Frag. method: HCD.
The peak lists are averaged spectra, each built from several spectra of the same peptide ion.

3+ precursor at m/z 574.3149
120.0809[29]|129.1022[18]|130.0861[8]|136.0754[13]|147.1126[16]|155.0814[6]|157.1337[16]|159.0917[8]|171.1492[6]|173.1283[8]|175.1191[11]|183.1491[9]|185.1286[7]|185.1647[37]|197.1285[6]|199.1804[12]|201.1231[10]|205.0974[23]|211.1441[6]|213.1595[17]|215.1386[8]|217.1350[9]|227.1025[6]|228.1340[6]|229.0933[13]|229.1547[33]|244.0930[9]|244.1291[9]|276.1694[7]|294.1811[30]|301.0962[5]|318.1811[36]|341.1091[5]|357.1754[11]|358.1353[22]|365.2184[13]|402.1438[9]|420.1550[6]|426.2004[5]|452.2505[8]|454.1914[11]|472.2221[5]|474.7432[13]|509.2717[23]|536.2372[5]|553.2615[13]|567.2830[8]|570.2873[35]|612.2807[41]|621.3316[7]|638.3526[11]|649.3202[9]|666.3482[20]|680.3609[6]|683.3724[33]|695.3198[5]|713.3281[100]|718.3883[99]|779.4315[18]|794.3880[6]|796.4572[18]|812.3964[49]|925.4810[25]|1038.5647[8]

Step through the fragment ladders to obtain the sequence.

With m/z 574.3149 and charge 3+, the precursor has a neutral mass of 1719.923 Da.

In the y series, reading runs from the C-terminus and begins at water plus a proton (19.018):
y1 147.1126: +128.0948 = K
y2 294.1811: +147.0685 = F
y3 365.2184: +71.0373 = A
y4 452.2505: +87.0321 = S
y5 509.2717: +57.0212 = G
y6 612.2807: +103.0090 = C
y7 713.3281: +101.0474 = T
y8 812.3964: +99.0683 = V
y9 925.4810: +113.0846 = L/I
y10 1038.5647: +113.0837 = L/I
What remains between the final y ion and the whole peptide (MH+)? 682.37 = an unresolved gap

In the b series, reading runs from the N-terminus and begins at a proton (1.007):
b2 213.1595: +212.1522 = perhaps L/I + V (order unknown)
b(n) 570.2873: +357.1278 = an unresolved gap
b(n) 683.3724: +113.0851 = L/I
b(n) 796.4572: +113.0848 = L/I

Sequence with mass gaps: <212.1522><357.1278>LLLVTCGSAFK. Any L could be I.

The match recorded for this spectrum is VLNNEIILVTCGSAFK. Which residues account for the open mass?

Gap 212.1522 -> VL (212.152)
Gap 357.1278 -> NNE (357.128)
Total: 1719.923 Da calculated, 1719.923 Da from the precursor.

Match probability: 99%
Fragment matches: 120.08: F immonium; 129.10: y1-H2O; 130.09: y1-NH3; 147.11: y1; 173.13: internal VT-CO; 185.16: a2; 201.12: internal VT; 213.16: b2; 228.13: internal LN; 229.09: internal NN; 244.09: internal NE; 276.17: y2-H2O; 294.18: y2; 357.18: internal NEI; 358.14: internal NNE; 365.22: y3; 452.25: y4; 509.27: y5; 553.26: b5-NH3; 570.29: b5; 612.28: y6; 666.35: b6-NH3; 683.37: b6; 695.32: y7-H2O; 713.33: y7; 779.43: b7-NH3; 794.39: y8-H2O; 796.46: b7; 812.40: y8; 925.48: y9; 1038.56: y10